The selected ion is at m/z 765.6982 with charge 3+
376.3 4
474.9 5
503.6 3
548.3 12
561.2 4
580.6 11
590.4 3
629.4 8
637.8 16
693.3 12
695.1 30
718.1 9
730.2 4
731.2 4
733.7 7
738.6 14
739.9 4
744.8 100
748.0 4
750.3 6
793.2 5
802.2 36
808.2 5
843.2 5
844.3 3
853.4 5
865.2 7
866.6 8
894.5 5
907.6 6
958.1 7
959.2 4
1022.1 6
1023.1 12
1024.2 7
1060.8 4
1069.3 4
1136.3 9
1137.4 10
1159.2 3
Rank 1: [TMT6plex]-EMFEVTGLHDVDQGWM[Oxidation]R
Posterior probability: 99%
Molecular formula: C97[13C]4H152N25[15N]O31S2; Monoisotopic mass: 2294.0663 Da; Protein: Chitinase domain-containing protein 1 (CHID1, Q9BWS9); Residues: 119-135; Measured neutral mass: 2294.073 Da; Residues whose order the peaks leave open: E1-V5, T6-G7, Q13-M16
Annotation:
580.6  y9++
637.8  b9++
693.3  y5
695.1  b10++
744.8  b11++
802.2  b12++
808.2  y6
865.2  b5
1022.1  y8
1023.1  b7
1024.2  b7 13C
1060.8  b16++
1136.3  b8
1159.2  y9

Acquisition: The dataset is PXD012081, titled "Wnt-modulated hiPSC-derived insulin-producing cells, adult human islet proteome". The analysed material came from Homo sapiens. Protein cleavage by trypsin. Instrument = Orbitrap Fusion; fragmentation = CID. Low-resolution MS/MS; allow 0.5 m/z on fragment masses.